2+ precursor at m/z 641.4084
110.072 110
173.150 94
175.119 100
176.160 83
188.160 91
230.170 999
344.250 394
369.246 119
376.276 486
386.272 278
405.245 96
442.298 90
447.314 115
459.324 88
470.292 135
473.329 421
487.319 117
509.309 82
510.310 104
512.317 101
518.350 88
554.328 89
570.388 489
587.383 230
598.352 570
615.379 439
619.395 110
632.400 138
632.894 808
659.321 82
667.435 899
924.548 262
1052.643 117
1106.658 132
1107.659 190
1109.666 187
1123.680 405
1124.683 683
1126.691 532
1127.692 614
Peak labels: 376.276 is y1 | 473.329 is y2 | 570.388 is y3 | 667.435 is y4 | 386.272 is b1 | 487.319 is b2 | 615.379 is b3 | 405.245 is b5++ | 470.292 is b2-NH3 | 598.352 is b3-NH3 | 459.324 is a2 | 587.383 is a3 | 632.400 is p-H2O++ | 632.894 is p-NH3++ | 230.170 is intact tag
Call: [TMT6plex]-RTQPPPK[TMT6plex] (prob. 0.99)
PTMs: a TMT 6/10/11-plex tag on the N-terminus and a TMT 6/10/11-plex tag on K7
Calculated mass: 1280.7971 Da
Precursor error: +4.1 ppm
Protein match: NADH dehydrogenase [ubiquinone] 1 alpha subcomplex subunit 7 (Ndufa7, Q9Z1P6)
Species: Mus musculus
Measured neutral mass: 1280.802 Da
Stretches of unproven order: none

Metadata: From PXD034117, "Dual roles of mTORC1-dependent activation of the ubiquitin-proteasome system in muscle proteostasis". This one is from Mus musculus. Sample conditions: material: skeletal muscle. Enzymatic digestion was performed using trypsin. Tandem mass spectra were obtained on Q Exactive HF.